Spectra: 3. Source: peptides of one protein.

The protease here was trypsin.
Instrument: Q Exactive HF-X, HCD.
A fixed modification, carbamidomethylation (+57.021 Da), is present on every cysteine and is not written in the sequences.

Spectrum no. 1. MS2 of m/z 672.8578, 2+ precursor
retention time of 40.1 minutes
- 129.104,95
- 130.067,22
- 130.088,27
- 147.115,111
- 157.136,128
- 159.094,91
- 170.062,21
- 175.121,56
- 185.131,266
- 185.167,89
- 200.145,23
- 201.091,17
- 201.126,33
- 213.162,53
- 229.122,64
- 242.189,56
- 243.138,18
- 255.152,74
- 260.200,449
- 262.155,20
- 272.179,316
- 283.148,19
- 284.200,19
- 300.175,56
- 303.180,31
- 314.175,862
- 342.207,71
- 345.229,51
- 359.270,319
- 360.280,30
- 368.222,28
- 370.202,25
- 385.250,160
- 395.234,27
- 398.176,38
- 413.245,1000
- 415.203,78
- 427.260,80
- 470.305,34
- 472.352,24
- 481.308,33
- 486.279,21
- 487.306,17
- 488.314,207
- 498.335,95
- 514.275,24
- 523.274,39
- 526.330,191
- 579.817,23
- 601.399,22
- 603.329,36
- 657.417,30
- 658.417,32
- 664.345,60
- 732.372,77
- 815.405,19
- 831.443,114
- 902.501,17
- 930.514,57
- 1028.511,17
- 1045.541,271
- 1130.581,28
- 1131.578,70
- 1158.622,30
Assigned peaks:
- y1, 175.121
- y5, 603.329
- y6, 732.372
- y7, 831.443
- y8, 930.514
- y9, 1045.541
- y9++, 523.274
- y10, 1158.622
- y10++, 579.817
- b2, 300.175
- b3, 415.203
- b4, 514.275
- y9-NH3, 1028.511
- a2, 272.179
- a4, 486.279
- precursor-NH3++, 664.345
- int. DVV, 314.175
- int. IDVV, 427.260
- imm(W), 159.094
Candidate peptides:
1) WIDVVENEGKR, confident

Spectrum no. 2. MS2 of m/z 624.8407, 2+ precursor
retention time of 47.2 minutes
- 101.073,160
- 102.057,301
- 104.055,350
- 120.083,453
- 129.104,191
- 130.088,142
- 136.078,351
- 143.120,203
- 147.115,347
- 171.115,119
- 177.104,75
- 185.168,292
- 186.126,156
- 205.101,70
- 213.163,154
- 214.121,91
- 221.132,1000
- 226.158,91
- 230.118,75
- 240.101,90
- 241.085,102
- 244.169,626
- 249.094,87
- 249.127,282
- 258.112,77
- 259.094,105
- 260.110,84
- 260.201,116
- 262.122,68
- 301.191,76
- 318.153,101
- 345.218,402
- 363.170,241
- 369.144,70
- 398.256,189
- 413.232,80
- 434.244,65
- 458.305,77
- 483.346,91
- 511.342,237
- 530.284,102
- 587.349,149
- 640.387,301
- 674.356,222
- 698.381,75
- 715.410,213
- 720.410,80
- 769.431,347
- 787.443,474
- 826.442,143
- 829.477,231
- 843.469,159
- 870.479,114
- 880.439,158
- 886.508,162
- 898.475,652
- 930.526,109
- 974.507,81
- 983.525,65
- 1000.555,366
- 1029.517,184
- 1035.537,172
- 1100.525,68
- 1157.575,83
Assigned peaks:
- y1, 147.115
- y2, 260.201
- y6, 674.356
- y7, 787.443
- y8, 886.508
- y9, 1000.555
- b2, 249.127
- b3, 363.170
- y1-H2O, 129.104
- y1-NH3, 130.088
- y7-H2O, 769.431
- y9-NH3, 983.525
- a2, 221.132
- imm(F), 120.083
Candidate peptides:
1) TFNVLNNADIK, confident
Looks chimeric with: RLQLEEEMQQEITPK [z=3] - y2 244.169, y3 345.218, b3 398.256, y4 458.305, b4 511.342, y5 587.349, b5 640.387, y6 715.410, y7 843.469, b7 898.475, y8 974.507, b8 1029.517, b9 1157.575

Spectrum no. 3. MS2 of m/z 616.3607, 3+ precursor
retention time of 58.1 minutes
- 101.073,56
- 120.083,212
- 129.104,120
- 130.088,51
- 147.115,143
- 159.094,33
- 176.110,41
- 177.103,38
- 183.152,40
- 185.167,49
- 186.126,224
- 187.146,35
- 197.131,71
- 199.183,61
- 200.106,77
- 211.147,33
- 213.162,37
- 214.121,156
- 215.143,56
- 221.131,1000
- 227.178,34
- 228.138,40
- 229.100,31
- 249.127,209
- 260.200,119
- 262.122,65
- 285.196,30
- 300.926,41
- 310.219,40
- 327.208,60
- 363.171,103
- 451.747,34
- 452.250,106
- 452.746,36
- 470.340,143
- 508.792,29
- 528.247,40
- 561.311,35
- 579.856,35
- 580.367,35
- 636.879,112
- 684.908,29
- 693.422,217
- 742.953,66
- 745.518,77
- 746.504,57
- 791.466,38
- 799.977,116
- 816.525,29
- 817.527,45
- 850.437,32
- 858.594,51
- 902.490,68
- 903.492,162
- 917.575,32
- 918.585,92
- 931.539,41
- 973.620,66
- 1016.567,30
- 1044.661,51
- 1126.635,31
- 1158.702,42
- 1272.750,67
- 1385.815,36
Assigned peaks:
- y1, 147.115
- y2, 260.200
- y3++, 187.146
- y4, 470.340
- y7, 858.594
- y8, 973.620
- y9, 1044.661
- y10, 1158.702
- y10++, 579.856
- y11, 1272.750
- y11++, 636.879
- y12++, 693.422
- y13++, 742.953
- y14++, 799.977
- b2, 249.127
- b3, 363.171
- y1-H2O, 129.104
- y1-NH3, 130.088
- y12-NH3++, 684.908
- y14-NH3++, 791.466
- a2, 221.131
- int. PI-CO, 183.152
- int. VL-CO, 185.167
- int. NV-CO, 186.126
- int. II-CO, 199.183
- int. PI, 211.147
- int. VL, 213.162
- int. NV, 214.121
- int. II, 227.178
- int. LN, 228.138
- int. FN, 262.122
- int. NVL, 327.208
- imm(F), 120.083
Candidate peptides:
1) TFNVLNNADIKFPIIK, confident

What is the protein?
Oligopeptidase F (pepF, A0AAW8RD62, Carnobacterium divergens).

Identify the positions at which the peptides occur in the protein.
TFNVLNNADIK (175-185), TFNVLNNADIKFPIIK (175-190), WIDVVENEGKR (351-361).

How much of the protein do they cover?
Out of 604 residues, 27; that is 4%.